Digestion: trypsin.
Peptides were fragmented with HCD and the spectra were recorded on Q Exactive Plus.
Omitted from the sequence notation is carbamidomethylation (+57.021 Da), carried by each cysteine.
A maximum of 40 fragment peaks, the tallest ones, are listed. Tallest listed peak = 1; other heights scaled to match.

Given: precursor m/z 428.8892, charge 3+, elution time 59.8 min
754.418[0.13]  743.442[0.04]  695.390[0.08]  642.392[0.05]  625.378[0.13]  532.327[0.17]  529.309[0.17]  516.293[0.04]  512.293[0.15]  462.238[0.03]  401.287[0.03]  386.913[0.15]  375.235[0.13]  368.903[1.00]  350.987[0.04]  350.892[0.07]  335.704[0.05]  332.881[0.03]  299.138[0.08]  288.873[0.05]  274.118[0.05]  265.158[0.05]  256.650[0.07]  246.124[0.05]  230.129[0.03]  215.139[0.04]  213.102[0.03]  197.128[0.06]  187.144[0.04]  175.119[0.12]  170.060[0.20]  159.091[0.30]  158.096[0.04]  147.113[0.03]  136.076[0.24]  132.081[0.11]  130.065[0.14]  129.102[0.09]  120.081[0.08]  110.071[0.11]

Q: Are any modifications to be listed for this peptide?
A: No, none to report.

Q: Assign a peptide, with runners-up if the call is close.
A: WASWELHSLR
Reliability: very strong

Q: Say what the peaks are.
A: 110.07 [immonium H]; 159.09 [immonium W]; 175.12 [y1]; 230.13 [a2]; 256.65 [y4²⁺]; 375.24 [y3]; 462.24 [y7-NH3²⁺]; 512.29 [y4]; 625.38 [y5]; 754.42 [y6]

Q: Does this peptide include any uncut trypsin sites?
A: None were missed.